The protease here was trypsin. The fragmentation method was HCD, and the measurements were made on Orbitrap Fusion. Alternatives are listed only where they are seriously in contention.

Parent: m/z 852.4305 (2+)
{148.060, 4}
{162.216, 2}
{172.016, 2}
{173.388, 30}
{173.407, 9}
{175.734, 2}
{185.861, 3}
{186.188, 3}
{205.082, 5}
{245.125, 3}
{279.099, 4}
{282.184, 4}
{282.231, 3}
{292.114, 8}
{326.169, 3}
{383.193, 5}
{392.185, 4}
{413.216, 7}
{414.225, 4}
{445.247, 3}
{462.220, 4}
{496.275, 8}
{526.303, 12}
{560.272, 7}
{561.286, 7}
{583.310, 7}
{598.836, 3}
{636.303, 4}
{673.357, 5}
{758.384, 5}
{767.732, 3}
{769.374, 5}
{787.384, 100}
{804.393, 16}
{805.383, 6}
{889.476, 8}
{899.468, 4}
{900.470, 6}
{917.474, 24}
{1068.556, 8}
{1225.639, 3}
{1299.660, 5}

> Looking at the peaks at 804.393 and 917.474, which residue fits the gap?
The difference is 113.081, which corresponds to leucine or isoleucine (L/I), residue mass 113.084.

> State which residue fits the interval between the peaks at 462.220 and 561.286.
The difference is 99.066, which corresponds to valine (V), residue mass 99.068.

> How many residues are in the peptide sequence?
Number of residues: 16.

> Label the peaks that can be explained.
y8+ (787.384); b8+ (917.474); b7+ (804.393); int PFPAI (526.303); y11+ (1068.556); y3+ (292.114); int PEVGI (496.275); int PFPA (413.216); int PEVGIS (583.310); y6+ (561.286); y9+ (900.470); y8-H2O+ (769.374); y2+ (205.082); b12+ (1299.660); int PEVG (383.193); y1+ (148.060); b8-H2O+ (899.468); b5+ (636.303); b3+ (392.185); b2+ (279.099); y5+ (462.220); int DIP (326.169)

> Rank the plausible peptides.
YDIPFPAIPEVGISGE
P(correct): 0.99